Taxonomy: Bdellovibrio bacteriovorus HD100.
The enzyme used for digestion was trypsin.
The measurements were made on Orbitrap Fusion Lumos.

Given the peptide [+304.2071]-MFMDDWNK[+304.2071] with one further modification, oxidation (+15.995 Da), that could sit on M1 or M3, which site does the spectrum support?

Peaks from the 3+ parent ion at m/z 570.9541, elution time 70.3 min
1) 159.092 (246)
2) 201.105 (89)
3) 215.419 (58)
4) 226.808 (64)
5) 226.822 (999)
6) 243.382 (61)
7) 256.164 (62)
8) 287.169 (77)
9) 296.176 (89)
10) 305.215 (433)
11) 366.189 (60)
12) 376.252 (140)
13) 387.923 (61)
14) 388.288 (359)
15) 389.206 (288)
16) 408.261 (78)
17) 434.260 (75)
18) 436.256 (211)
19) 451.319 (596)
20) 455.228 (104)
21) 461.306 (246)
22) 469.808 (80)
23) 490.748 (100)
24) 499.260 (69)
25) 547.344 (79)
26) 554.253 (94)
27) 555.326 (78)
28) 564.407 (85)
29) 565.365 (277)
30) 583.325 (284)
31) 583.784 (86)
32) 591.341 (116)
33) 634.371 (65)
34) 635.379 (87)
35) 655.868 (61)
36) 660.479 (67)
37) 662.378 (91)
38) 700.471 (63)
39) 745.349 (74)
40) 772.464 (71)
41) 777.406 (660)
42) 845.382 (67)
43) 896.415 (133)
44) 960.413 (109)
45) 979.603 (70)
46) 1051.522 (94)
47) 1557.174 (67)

Compatible with b1 at 436.256 and b2 at 583.325: M3. Not compatible: M1. Result: site M3, [+304.2071]-MFM[+15.9949]DDWNK[+304.2071].

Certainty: 99%
Annotation: {"immonium W": 159.092, "cleaved tag": 305.215, "a1": 408.261, "b1": 436.256, "y1": 451.319, "a2": 555.326, "y2": 565.365, "b2": 583.325, "b4": 845.382, "b5-CH4SO": 896.415, "b5": 960.413}